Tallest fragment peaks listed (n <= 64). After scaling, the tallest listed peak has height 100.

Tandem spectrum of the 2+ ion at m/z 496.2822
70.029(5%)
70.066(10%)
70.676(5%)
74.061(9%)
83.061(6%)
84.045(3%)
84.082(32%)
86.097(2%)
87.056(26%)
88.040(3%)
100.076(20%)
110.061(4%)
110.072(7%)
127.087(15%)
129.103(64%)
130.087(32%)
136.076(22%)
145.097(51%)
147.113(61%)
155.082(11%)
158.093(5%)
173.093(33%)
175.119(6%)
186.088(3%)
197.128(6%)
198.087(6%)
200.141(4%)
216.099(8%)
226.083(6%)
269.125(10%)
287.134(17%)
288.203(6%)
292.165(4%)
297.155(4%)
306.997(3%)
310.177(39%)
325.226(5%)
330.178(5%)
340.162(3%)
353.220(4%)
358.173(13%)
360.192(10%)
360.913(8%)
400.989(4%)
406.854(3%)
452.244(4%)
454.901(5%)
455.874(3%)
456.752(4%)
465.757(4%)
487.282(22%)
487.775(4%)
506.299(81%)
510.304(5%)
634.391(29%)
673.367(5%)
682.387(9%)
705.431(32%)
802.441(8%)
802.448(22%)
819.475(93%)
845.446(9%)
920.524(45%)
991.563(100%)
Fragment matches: 147.11 is y1 +K, 310.18 is y2 +Y, 506.30 is y4 +PV, 634.39 is y5 +K, 705.43 is y6 +A, 353.22 is y6(2+), 819.48 is y7 +N, 920.52 is y8 +T, 173.09 is b2 +AT, 287.13 is b3 +N, 358.17 is b4 +A, 292.17 is b6(2+) +KP, 682.39 is b7 +V, 845.45 is b8 +Y, 129.10 is y1-18, 130.09 is y1-17, 802.45 is y7-17, 155.08 is b2-18, 269.13 is b3-18, 340.16 is b4-18, 145.10 is a2, 330.18 is a4, 487.28 is precursor-18(2+), 487.78 is precursor-17(2+), 991.56 is precursor, 158.09 is int NA-28, 186.09 is int NA, 197.13 is int PV, 198.09 is int TN-18, 200.14 is int AK, 216.10 is int TN, 325.23 is int KPV, 360.19 is int PVY, 70.07 is imm(P), 74.06 is imm(T), 84.08 is imm(K-17), 87.06 is imm(N), 136.08 is imm(Y)
Call: ATNAKPVYK
Est. probability: 99%
PTMs: none
Molecular formula: C45H74N12O13
Mass error: +0.0 ppm
Intensity explained: 87%
Organism: Enterobacter cloacae
Observed mass: 990.550 Da

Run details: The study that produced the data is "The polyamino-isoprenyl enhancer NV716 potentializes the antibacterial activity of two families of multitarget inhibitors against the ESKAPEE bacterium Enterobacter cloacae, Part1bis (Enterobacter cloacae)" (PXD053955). Sample organism: Enterobacter cloacae. Protease used: trypsin. Tandem mass spectra were obtained on Q Exactive Plus. Where isotope peaks gave a fragment's charge, it was converted to its singly charged m/z.